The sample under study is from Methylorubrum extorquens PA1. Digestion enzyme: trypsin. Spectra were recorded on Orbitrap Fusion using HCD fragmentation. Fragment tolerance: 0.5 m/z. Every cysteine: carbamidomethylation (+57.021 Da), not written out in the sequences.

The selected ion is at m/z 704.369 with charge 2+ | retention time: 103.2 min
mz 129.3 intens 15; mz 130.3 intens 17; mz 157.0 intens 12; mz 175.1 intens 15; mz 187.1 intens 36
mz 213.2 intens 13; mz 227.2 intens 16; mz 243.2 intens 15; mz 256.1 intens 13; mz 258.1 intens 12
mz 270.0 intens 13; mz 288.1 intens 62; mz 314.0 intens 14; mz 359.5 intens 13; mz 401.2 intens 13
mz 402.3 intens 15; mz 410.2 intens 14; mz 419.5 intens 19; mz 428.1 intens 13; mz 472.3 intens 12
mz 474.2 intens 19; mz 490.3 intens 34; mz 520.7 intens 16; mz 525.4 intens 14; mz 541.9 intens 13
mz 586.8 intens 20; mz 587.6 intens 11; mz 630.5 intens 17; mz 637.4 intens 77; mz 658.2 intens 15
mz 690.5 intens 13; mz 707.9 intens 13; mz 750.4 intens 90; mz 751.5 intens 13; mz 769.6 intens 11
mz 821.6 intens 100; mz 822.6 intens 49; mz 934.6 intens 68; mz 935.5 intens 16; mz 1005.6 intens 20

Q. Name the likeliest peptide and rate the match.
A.
1. GETDALALFAMLR 99%

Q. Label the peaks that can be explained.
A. 157.0 [y1-18], 175.1 [y1], 187.1 [b2], 270.0 [b3-18], 288.1 [b3 or y2], 401.2 [y3-18], 472.3 [y4-18], 474.2 [b5], 490.3 [y4], 637.4 [y5], 750.4 [y6], 751.5 [y6+i], 821.6 [y7], 822.6 [y7+i], 934.6 [y8], 935.5 [y8+i], 1005.6 [y9]